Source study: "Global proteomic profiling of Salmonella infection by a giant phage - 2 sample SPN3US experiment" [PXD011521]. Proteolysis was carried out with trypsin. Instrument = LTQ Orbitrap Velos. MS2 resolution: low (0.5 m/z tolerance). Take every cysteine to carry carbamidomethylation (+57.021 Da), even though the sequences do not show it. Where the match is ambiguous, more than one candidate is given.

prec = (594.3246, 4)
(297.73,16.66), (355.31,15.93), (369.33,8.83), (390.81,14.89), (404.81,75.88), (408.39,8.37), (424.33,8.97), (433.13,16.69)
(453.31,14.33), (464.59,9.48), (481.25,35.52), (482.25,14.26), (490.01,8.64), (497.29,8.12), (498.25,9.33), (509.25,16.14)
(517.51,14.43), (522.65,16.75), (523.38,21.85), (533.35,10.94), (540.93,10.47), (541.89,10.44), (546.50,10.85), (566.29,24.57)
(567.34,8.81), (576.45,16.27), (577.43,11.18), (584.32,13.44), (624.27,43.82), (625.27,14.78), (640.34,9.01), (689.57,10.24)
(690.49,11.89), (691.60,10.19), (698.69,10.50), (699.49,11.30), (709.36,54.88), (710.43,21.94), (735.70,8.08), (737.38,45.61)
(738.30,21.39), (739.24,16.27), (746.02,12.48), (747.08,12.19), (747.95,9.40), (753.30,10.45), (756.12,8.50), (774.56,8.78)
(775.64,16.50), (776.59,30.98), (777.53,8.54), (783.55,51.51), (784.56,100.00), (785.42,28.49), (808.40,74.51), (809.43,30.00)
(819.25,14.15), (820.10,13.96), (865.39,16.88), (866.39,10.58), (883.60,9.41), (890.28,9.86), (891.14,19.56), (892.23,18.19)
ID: RPQVLDIPYLLSIQLDSFQK with an M+1 precursor
Assignment confidence: fair
Lower-ranked matches: RPQVLDIPYLLSIQ[Deamidated]LDSFQK, speculative
Precursor neutral mass: 2373.269 Da (M+1 peak)
Fragment ions (first sequence):
  509.25 y4
  624.27 y5
  737.38 y6
  865.39 y7
  776.59 y13(2+)
  481.25 b4
  297.73 b5(2+)
  709.36 b6
  355.31 b6(2+)
  453.31 a4
  482.25 b4 iso1
  625.27 y5 iso1
  710.43 b6 iso1
  738.30 y6 iso1
  866.39 y7 iso1